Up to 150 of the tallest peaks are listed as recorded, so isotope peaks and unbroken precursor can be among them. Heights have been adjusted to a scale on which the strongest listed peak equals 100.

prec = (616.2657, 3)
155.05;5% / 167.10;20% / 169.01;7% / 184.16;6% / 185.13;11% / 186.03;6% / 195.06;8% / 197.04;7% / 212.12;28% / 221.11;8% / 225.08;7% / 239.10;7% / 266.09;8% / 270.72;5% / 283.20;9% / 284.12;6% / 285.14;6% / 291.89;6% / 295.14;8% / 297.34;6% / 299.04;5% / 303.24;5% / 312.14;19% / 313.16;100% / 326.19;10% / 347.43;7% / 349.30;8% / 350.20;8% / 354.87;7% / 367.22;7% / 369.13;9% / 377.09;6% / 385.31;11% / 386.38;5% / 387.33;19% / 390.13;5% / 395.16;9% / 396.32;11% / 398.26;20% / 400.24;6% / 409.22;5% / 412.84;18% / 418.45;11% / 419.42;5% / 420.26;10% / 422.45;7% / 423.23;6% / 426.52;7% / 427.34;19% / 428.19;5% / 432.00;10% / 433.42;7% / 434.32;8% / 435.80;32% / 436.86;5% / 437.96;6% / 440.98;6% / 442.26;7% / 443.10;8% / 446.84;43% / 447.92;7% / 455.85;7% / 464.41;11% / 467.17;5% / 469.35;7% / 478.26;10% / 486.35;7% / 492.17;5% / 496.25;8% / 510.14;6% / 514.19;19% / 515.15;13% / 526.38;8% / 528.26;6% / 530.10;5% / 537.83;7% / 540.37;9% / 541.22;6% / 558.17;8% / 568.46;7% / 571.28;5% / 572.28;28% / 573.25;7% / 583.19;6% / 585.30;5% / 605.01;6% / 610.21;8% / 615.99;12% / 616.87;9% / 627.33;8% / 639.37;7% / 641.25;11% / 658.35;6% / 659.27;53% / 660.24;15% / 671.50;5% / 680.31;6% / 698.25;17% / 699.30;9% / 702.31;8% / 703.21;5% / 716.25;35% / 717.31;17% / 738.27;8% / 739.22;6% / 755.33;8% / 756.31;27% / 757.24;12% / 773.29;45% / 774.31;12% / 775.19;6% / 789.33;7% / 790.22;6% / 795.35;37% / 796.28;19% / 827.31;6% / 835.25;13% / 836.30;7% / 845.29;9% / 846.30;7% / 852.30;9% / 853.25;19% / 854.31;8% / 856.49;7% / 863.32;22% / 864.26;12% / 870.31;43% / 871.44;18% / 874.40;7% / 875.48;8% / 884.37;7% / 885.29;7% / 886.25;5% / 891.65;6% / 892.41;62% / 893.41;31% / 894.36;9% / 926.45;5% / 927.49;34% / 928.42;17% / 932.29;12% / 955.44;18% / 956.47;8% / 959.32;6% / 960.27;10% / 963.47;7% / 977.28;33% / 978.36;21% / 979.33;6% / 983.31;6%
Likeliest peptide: STSHTSDFNPNSGSDQR[Label:13C(6)15N(4)] - 99%
Mods: a heavy SILAC label on R17
Formula: C66[13C]6H109N21[15N]4O32
Monoisotopic mass: 1845.7753 Da
From protein: Ataxin-2 (ATXN2, Q99700)
Protein's organism: Homo sapiens
Ions assigned:
  167.10 y1-H2O
  185.13 y1
  313.16 y2
  387.33 y7++
  395.16 b4-H2O
  435.80 y8++
  514.19 b5
  572.28 y5
  583.19 b6-H2O
  641.25 y6-H2O
  659.27 y6
  660.24 y6 isotope
  698.25 b7-H2O
  699.30 b7-H2O isotope
  716.25 b7
  717.31 b7 isotope
  755.33 y7-H2O
  756.31 y7-NH3
  757.24 y7-NH3 isotope
  773.29 y7
  774.31 y7 isotope
  845.29 b8-H2O
  863.32 b8
  864.26 b8 isotope
  870.31 y8
  871.44 y8 isotope
  977.28 b9
  978.36 b9 isotope

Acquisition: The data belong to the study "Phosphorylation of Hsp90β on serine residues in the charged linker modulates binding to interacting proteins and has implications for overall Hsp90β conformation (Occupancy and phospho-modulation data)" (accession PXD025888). The biological material was derived from Homo sapiens. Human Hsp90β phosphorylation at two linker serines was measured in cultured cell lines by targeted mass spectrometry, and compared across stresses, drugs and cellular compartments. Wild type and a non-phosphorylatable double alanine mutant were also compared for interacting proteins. MS used: Orbitrap Fusion. Fragments were measured at unit resolution, so match them within 0.5 m/z.